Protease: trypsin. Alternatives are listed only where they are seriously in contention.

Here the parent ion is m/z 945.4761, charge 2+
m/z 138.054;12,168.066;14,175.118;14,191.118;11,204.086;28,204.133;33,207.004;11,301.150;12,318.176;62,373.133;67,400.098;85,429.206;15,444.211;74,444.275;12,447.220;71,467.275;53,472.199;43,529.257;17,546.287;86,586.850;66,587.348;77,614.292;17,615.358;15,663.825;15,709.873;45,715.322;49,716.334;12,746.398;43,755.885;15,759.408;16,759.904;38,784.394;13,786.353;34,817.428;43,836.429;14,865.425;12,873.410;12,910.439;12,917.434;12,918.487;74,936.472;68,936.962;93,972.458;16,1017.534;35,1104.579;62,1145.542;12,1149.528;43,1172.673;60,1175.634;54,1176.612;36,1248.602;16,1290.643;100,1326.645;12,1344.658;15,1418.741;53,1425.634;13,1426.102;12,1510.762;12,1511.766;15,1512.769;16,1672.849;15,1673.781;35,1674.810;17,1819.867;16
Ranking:
* AGEDVKDASVTATVVENGK - very high
Mods: none
Molecular formula: C78H132N22O32
Theoretical neutral mass: 1888.9378 Da
Matched intensity: 57%
Bond coverage: 13 of 18
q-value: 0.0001
Ion assignments:
| m/z | ion |
|---|---|
| 204.133 | y2 |
| 318.176 | y3 |
| 447.220 | y4 |
| 546.287 | y5 |
| 746.398 | y7 |
| 817.428 | y8 |
| 918.487 | y9 |
| 1017.534 | y10 |
| 1104.579 | y11 |
| 1175.634 | y12 |
| 1290.643 | y13 |
| 1418.741 | y14 |
| 709.873 | y14 2+ |
| 759.408 | y15 2+ |
| 373.133 | b4 |
| 472.199 | b5 |
| 715.322 | b7 |
| 786.353 | b8 |
| 972.458 | b10 |
| 1344.658 | b14 |
| 301.150 | y3-NH3 |
| 429.206 | y4-H2O |
| 529.257 | y5-NH3 |
| 614.292 | b13-H2O 2+ |
| 1326.645 | b14-H2O |
| 663.825 | b14-H2O 2+ |
| 936.472 | precursor-H2O 2+ |
| 936.962 | precursor-NH3 2+ |